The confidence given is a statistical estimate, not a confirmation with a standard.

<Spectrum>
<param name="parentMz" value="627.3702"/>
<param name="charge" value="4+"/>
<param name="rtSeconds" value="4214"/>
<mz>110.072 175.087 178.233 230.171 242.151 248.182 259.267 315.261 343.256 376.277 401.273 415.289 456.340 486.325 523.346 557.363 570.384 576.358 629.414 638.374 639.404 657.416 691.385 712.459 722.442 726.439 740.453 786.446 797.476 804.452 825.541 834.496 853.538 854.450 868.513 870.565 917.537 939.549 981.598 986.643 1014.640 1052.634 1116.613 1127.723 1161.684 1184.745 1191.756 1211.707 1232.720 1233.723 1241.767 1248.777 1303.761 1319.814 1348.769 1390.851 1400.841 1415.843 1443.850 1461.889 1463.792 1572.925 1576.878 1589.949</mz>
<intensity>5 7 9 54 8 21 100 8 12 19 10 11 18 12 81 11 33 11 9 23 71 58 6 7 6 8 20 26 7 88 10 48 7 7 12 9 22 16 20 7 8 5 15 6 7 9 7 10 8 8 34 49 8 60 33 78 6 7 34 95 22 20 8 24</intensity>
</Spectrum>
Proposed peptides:
#1 [TMT6plex]-IINSM[Oxidation]LQAAAGK[TMT6plex]PVN[Deamidated]FK[TMT6plex] - secure
Modifications: a TMT 6/10/11-plex tag on the N-terminus, oxidation on M5, a TMT 6/10/11-plex tag on K12, deamidation on N15 and a TMT 6/10/11-plex tag on K17 | Formula: C105[13C]12H195N24[15N]3O30S | Calculated monoisotopic mass: 2505.4598 Da | Mass error: -3.2 ppm | Observed mass: 2505.452 Da
Fragment ions:
376.277: y1
523.346: y2
638.374: y3
834.496: y5
1191.756: y6
1248.777: y7
1319.814: y8
1390.851: y9
1461.889: y10
1589.949: y11
343.256: b1
456.340: b2
570.384: b3
657.416: b4
804.452: b5
917.537: b6
1572.925: y11-NH3
639.404: b4-H2O
740.453: b5-CH4SO
786.446: b5-H2O
853.538: b6-CH4SO
981.598: b7-CH4SO
1052.634: b8-CH4SO
315.261: a1
242.151: internal LQ
415.289: internal GK[TMT6plex]
486.325: internal AGK[TMT6plex]
557.363: internal AAGK[TMT6plex]
230.171: cleaved tag

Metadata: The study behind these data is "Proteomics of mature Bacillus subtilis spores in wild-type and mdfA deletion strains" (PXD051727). Material from Bacillus subtilis PY79 was analysed. Conditions of this sample: strain: PY79; material: mature spores; extract: high pH reversed-phase peptide fraction; fraction: 7. Cleavage enzyme: trypsin. What were the spectra measured on? Orbitrap Fusion.